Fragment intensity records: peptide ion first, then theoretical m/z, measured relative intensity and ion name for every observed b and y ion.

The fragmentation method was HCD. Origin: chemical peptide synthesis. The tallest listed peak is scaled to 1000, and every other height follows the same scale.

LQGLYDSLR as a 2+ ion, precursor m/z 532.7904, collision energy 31
175.12 : 63 y1
242.15 : 213 b2
288.20 : 22 y2
299.17 : 114 b3
327.17 : 9 y5 2+
375.24 : 293 y3
383.71 : 5 y6 2+
412.26 : 7 b4
476.25 : 22 y8 2+
490.26 : 85 y4
653.33 : 225 y5
690.35 : 2 b6
766.41 : 66 y6
823.43 : 1000 y7
951.49 : 59 y8

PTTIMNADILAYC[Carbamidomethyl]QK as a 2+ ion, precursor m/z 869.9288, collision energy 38
147.11 : 764 y1
199.11 : 794 b2
275.17 : 203 y2
300.16 : 984 b3
413.24 : 504 b4
435.20 : 1000 y3
598.27 : 735 y4
669.30 : 818 y5
782.39 : 453 y6
844.39 : 201 b8
895.47 : 238 y7
1081.53 : 255 y9
1195.58 : 174 y10
1326.62 : 169 y11

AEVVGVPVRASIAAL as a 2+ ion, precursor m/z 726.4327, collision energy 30
132.10 : 39 y1
201.09 : 332 b2
203.14 : 42 y2
274.18 : 14 y3
300.16 : 354 b3
399.22 : 46 b4
449.28 : 28 y9 2+
456.25 : 195 b5
527.32 : 56 y11 2+
555.31 : 63 b6
660.89 : 9 b14 2+
701.43 : 25 y7
800.50 : 16 y8
897.55 : 1000 y9
907.54 : 22 b9
996.62 : 62 y10
1053.64 : 406 y11
1065.61 : 17 b11
1152.71 : 163 y12
1178.69 : 21 b12
1249.73 : 29 b13
1251.78 : 31 y13

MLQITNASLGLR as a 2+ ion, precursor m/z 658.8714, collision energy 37
175.12 : 174 y1
245.13 : 208 b2
288.20 : 28 y2
345.22 : 113 y3
373.19 : 312 b3
458.31 : 94 y4
486.27 : 16 b4
545.34 : 212 y5
587.32 : 4 b5
593.35 : 4 y11 2+
616.38 : 202 y6
730.42 : 306 y7
831.47 : 1000 y8
944.55 : 634 y9
1072.61 : 315 y10
1185.69 : 34 y11

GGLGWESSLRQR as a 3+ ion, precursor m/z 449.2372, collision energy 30
115.05 : 11 b2
175.12 : 26 y1
228.13 : 24 b3
285.16 : 12 b4
286.68 : 1 y4 2+
303.18 : 11 y2
330.20 : 5 y5 2+
373.72 : 78 y6 2+
438.24 : 150 y7 2+
459.28 : 1 y3
471.24 : 1 b5
531.28 : 223 y8 2+
559.79 : 1000 y9 2+
616.33 : 63 y10 2+
644.84 : 4 y11 2+
746.43 : 6 y6
875.47 : 6 y7

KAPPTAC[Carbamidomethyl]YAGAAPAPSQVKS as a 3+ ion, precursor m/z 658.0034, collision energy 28
106.05 : 17 y1
200.14 : 34 b2
234.14 : 71 y2
323.18 : 72 y6 2+
407.23 : 454 y8 2+
442.75 : 107 y9 2+
445.22 : 32 b8 2+
480.73 : 86 b9 2+
509.24 : 171 b10 2+
544.76 : 320 b11 2+
548.30 : 23 y5
580.28 : 209 b12 2+
645.36 : 354 y6
716.39 : 81 y7
726.36 : 68 b7
813.45 : 1000 y8
884.48 : 94 y9
886.94 : 36 y18 2+
889.42 : 121 b8
922.45 : 48 y19 2+
1012.54 : 90 y11
1017.48 : 87 b10
1088.52 : 127 b11
1159.56 : 128 b12

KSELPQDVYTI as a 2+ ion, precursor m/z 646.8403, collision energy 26
132.10 : 216 y1
216.13 : 25 b2
233.15 : 1000 y2
342.19 : 8 b6 2+
345.18 : 34 b3
396.21 : 165 y3
399.70 : 122 b7 2+
449.24 : 127 b8 2+
458.26 : 509 b4
495.28 : 3 y4
530.77 : 86 b9 2+
555.31 : 13 b5
581.29 : 327 b10 2+
610.31 : 7 y5
683.37 : 64 b6
738.37 : 7 y6
798.40 : 197 b7
835.42 : 219 y7
897.47 : 542 b8
948.50 : 9 y8
1060.53 : 533 b9
1161.58 : 140 b10

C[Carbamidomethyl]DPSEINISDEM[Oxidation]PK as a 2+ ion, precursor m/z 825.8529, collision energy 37
147.11 : 185 y1
244.17 : 1000 y2
276.06 : 972 b2
373.12 : 193 b3
391.20 : 298 y3
460.15 : 56 b4
520.24 : 398 y4
589.19 : 193 b5
635.27 : 191 y5
702.28 : 84 b6
722.30 : 744 y6
835.39 : 258 y7
949.43 : 542 y8
1062.51 : 285 y9
1191.56 : 80 y10
1278.59 : 197 y11
1375.64 : 66 y12